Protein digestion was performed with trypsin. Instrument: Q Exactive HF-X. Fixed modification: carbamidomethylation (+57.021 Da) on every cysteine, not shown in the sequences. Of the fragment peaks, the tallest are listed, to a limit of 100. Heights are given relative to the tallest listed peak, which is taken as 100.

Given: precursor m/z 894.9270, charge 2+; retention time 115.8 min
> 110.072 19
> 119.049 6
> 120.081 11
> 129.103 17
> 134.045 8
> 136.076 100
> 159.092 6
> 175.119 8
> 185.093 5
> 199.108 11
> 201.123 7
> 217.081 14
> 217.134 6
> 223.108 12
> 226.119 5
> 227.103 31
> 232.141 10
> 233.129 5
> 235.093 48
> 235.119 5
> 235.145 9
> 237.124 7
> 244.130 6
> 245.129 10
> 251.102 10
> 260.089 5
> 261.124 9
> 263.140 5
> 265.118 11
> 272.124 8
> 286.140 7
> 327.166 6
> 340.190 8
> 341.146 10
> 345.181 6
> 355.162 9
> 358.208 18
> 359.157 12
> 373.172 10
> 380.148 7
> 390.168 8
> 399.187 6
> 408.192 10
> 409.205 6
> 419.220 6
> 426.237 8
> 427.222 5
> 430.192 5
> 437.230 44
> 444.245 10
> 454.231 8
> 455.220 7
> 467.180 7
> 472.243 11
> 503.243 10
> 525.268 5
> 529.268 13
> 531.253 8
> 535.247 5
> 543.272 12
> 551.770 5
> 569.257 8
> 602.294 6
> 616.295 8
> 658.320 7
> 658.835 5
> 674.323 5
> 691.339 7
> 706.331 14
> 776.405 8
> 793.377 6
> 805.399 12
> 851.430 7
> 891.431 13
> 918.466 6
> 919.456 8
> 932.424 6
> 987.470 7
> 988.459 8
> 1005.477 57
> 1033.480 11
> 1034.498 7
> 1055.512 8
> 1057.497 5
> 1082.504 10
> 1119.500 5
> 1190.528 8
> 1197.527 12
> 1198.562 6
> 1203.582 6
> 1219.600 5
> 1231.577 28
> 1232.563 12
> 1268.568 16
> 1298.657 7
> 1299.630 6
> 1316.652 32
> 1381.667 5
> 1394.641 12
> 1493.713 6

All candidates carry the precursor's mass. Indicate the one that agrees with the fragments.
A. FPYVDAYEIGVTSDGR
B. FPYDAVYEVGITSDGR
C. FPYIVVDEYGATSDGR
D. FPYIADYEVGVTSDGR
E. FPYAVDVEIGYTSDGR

FPYIADYEVGVTSDGR, option D.

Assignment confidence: 0.99
Annotation:
m/z 120.081: imm F
m/z 136.076: imm Y
m/z 175.119: y1
m/z 217.134: a2
m/z 232.141: y2
m/z 245.129: b2
m/z 260.089: internal SDG
m/z 286.140: internal EVG
m/z 408.192: b3
m/z 535.247: y5
m/z 691.339: y7
m/z 919.456: y9
m/z 1082.504: y10
m/z 1197.527: y11
m/z 1268.568: y12
m/z 1381.667: y13